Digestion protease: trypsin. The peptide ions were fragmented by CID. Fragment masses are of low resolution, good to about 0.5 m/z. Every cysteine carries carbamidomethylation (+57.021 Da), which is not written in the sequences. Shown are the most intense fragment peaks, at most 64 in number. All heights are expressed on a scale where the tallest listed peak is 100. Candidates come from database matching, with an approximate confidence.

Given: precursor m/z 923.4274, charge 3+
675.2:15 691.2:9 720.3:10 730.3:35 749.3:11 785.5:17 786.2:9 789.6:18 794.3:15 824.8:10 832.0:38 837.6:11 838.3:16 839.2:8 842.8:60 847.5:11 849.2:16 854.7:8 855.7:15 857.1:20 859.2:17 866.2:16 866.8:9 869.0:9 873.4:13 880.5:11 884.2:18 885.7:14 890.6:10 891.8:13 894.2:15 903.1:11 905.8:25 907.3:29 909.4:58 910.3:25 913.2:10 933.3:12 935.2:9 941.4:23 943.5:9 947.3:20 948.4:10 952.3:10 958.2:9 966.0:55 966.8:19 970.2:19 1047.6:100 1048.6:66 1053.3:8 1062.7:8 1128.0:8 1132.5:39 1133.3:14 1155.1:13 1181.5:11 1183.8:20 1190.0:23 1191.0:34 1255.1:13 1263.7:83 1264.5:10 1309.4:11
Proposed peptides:
  LEFDGLYITEQPEDDDVKGQWDR - 90%
Molecular formula: C122H178N30O44; Precursor mass error: -0.3 ppm; Backbone bonds with an ion: 9 of 22; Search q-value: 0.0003; Order not shown by the fragments: L1-E2, G5-L6, P12-R23
Ion assignments: 1047.6 is y17++, 1263.7 is y21++, 842.8 is y21+++, 909.4 is y15++, 966.0 is y16++, 1132.5 is y19++, 730.3 is y12++, 1190.0 is y20++, 859.2 is y14++, 838.3 is b7, 794.3 is y13++, 1181.5 is b10, 839.2 is b7 iso1